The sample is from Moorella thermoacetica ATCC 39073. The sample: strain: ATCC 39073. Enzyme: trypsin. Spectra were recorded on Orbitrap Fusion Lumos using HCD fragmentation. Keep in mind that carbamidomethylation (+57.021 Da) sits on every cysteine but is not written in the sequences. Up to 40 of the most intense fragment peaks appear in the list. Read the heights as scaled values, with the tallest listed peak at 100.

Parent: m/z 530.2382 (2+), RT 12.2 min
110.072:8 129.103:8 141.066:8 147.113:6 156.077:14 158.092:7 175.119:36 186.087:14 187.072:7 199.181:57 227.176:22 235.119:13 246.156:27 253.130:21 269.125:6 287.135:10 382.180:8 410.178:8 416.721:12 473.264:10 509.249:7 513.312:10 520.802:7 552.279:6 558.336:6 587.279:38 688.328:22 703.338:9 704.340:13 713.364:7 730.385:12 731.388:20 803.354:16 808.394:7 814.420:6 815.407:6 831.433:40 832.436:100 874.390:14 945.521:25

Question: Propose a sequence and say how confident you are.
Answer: ANADTPEDAR
Estimated confidence: 0.99
Also possible: n/a

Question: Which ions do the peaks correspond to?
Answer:
* 158.092 = a2
* 175.119 = y1
* 186.087 = b2
* 246.156 = y2
* 587.279 = y5
* 688.328 = y6
* 803.354 = y7
* 874.390 = y8